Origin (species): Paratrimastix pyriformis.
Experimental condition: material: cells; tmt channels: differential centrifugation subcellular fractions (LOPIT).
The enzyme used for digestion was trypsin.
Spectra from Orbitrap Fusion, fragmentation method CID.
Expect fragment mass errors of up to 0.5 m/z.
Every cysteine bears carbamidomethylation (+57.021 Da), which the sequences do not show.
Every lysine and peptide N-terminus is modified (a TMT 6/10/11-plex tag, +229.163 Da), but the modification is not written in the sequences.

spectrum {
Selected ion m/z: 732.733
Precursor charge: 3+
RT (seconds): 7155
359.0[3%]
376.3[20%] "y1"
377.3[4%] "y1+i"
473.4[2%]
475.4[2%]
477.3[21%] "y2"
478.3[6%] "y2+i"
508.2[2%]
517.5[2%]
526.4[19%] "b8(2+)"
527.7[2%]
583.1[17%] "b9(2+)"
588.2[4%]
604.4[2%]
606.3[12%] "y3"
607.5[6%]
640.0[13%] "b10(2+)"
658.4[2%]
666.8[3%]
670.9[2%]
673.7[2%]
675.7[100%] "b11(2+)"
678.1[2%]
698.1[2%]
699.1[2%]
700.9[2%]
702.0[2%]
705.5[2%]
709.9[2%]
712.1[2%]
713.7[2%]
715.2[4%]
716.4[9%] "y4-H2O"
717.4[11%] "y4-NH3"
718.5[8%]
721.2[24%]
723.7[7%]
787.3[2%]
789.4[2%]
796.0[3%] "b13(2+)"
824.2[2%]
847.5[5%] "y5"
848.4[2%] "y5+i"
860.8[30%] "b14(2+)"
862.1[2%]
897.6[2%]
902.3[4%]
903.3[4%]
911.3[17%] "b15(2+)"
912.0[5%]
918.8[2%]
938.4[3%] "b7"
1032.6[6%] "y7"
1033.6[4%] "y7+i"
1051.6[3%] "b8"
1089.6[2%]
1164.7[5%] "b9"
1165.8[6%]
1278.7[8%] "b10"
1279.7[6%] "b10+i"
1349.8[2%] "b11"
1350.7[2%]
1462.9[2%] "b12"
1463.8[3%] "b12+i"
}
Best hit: GTMASM[Oxidation]NLINAIQETK
P(correct): 0.50
Alternative assignments: GTM[Oxidation]ASMNLINAIQETK 0.45
Positional isomers that this scan does not fully resolve.
Protein's organism: Paratrimastix pyriformis; Neutral mass: 2195.177 Da